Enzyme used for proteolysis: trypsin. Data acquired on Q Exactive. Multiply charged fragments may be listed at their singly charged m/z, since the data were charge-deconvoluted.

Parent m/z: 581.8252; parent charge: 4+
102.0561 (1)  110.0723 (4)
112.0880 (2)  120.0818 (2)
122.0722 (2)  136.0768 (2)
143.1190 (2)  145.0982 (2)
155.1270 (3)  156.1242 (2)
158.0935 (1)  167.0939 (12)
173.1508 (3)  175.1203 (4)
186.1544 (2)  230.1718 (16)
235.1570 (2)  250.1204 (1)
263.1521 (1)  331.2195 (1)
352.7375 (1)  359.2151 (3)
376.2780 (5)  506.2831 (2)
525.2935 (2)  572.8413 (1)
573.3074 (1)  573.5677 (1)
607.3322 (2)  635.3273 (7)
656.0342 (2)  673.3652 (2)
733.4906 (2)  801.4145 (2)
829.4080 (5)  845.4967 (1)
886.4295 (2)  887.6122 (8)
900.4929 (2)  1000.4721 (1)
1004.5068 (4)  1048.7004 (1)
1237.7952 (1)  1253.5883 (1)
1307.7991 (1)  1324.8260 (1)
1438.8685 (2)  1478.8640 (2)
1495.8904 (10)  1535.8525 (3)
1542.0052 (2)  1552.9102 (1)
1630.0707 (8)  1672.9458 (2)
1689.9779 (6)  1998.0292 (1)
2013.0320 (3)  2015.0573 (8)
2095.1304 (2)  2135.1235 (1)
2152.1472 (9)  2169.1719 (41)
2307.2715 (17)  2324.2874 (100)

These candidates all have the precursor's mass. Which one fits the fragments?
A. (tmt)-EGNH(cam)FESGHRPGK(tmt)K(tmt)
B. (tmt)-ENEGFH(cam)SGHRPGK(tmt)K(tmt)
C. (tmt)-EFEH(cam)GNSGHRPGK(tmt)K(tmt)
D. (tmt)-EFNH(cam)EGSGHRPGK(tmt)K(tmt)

Selected: C, (tmt)-EFEH(cam)GNSGHRPGK(tmt)K(tmt). Matches among the b and y ions: 7 for A, 7 for B, 15 for C and 8 for D.

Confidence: highly likely, 90%
Explained peaks: 2324.2874: precursor, 230.1718: whole tag, 1495.8904: y10, 887.6122: y4, 635.3273: b3, 1689.9779: y11, 376.2780: y1, 829.4080: b4, 110.0723: H immonium, 359.2151: b1, 801.4145: a4, 607.3322: a3, 1438.8685: y9, 886.4295: b5, 112.0880: R-NH3 immonium, 506.2831: b2, 1672.9458: y11-NH3, 1478.8640: y10-NH3, 120.0818: F immonium, 656.0342: y13+++, 1324.8260: y8, 331.2195: a1, 845.4967: y11++, 1000.4721: b6, 1237.7952: y7, 102.0561: E immonium, 1307.7991: y8-NH3